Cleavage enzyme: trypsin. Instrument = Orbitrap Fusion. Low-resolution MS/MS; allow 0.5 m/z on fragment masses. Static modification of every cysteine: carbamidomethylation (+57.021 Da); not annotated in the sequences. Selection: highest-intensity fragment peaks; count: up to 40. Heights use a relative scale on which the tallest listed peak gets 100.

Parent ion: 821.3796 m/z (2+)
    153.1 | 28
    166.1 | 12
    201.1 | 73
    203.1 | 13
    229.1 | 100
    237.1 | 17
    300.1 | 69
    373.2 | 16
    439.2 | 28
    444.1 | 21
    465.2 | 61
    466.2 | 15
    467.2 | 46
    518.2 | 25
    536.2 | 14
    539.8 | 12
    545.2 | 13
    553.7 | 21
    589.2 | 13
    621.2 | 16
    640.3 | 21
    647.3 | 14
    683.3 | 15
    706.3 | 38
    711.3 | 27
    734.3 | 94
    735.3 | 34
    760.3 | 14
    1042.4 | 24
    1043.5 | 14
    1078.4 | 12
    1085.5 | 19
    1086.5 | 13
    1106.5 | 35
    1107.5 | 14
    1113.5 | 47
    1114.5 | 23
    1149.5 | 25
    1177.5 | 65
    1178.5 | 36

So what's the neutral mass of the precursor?
Taking the proton mass 1.00728 off the m/z and then multiplying by 2 gives 1640.745 Da.

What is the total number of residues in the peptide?
Number of residues: 17.

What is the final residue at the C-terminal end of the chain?
Phenylalanine [F].

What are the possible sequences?
ANSGHPGLPM[Oxidation]GAAPMAF - 99%

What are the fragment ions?
y_1 = 166.1, y_2 = 237.1, a_5 = 439.2, y_4 = 465.2, y_4 isotope = 466.2, b_5 = 467.2, y_5-H2O or b_11++ = 518.2, y_5 = 536.2, b_12++ = 553.7, y_6-H2O or b_13++ = 589.2, b_7 = 621.2, b_8 = 734.3, b_8 isotope = 735.3, y_11 = 1078.4, b_12 = 1106.5, b_12 isotope = 1107.5, a_13 = 1149.5, b_13 = 1177.5, b_13 isotope = 1178.5

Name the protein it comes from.
Transketolase (Tery_0450, Q119B5), residues 27 to 43.

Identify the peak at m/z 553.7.
The peak at m/z 553.7 is b_12++: the first 12 residues (ANSGHPGLPMGA), charge 2+.